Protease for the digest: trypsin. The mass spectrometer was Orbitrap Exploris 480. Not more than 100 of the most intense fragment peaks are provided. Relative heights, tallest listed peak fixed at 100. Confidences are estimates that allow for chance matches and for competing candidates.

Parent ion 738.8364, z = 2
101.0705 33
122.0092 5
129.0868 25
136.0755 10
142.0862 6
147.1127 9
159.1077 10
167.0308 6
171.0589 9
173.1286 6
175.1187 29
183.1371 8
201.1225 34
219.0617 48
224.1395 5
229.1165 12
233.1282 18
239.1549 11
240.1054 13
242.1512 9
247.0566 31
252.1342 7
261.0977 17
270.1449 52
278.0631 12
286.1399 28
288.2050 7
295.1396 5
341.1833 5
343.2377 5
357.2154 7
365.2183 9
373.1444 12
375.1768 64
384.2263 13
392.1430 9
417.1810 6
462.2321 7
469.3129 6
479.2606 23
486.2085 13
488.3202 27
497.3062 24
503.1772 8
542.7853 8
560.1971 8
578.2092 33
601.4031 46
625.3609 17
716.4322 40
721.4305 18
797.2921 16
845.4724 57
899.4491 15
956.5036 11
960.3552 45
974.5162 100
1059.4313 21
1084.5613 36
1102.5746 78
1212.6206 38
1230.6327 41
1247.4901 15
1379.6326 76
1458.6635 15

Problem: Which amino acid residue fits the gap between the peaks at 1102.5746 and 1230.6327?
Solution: Gap 128.0581: glutamine (Q), residue mass 128.0586.

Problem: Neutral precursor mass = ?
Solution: 1475.658 Da = 2 × (m/z − 1.00728).

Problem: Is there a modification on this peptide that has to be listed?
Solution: Yes. The peptide carries the following: methylthio (MMTS) blocking on C2.

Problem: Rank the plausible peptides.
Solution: PC[+45.9877]QQEEDLLSLR (probable, 90%)

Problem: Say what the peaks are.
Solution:
101.0705: Imm-Q
173.1286: internal LS-CO
175.1187: y1
201.1225: internal LS
219.0617: a2
229.1165: internal DL
247.0566: b2
278.0631: internal C[+45.9877]Q
288.2050: y2
488.3202: y4
503.1772: b4
542.7853: y9-H2O++
601.4031: y5
716.4322: y6
845.4724: y7
956.5036: y8-H2O
974.5162: y8
1084.5613: y9-H2O
1102.5746: y9
1212.6206: y10-H2O
1230.6327: y10
1379.6326: y11